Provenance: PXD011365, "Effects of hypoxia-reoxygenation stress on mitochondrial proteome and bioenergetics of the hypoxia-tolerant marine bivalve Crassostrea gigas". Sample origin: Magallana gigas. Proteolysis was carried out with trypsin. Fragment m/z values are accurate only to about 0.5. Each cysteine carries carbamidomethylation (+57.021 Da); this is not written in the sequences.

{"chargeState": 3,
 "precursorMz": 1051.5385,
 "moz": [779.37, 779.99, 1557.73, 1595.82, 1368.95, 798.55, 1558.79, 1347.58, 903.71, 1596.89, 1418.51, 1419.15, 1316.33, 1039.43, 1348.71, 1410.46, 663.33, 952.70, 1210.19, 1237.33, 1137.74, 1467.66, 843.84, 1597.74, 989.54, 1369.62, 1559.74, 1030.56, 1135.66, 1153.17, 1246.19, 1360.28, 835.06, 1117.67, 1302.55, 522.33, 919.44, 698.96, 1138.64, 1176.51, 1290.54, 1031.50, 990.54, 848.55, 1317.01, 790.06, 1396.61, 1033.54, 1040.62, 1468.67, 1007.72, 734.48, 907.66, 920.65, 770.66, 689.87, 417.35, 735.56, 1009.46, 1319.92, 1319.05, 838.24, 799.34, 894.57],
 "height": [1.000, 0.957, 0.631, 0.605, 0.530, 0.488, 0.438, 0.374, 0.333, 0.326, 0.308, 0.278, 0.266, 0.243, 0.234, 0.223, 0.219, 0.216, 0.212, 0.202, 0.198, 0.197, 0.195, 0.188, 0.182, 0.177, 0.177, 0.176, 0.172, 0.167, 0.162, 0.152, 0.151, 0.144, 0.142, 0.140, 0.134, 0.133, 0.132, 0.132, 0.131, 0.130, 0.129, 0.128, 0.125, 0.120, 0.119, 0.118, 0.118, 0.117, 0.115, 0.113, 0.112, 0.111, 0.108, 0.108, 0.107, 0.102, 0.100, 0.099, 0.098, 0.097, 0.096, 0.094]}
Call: LASHIPTGQVMNFAQPIGNEQANAFVVGNK
Match confidence: 0.99
Modifications: none; Monoisotopic mass: 3151.5873 Da; Precursor error: +2.0 ppm; Share of listed intensity explained: 61%; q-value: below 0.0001
Labelled peaks: {"663.33": "y6", "848.55": "y8", "919.44": "y9", "1176.51": "y11", "1290.54": "y12", "1347.58": "y13", "1557.73": "y15", "779.37": "y15²⁺", "843.84": "y16²⁺", "952.70": "y18²⁺", "1009.46": "y19²⁺", "1316.33": "y25²⁺", "522.33": "b5", "1135.66": "b11", "1396.61": "b13", "698.96": "b13²⁺", "1467.66": "b14", "1595.82": "b15", "798.55": "b15²⁺", "903.71": "b17²⁺", "1117.67": "b21²⁺", "1153.17": "b22²⁺", "1210.19": "b23²⁺", "1319.05": "b25²⁺", "1368.95": "b26²⁺", "1418.51": "b27²⁺", "894.57": "b17-H2O²⁺", "734.48": "b14²⁺ or y7", "1348.71": "y13 isotope", "1468.67": "b14 isotope", "1558.79": "y15 isotope", "1596.89": "b15 isotope"}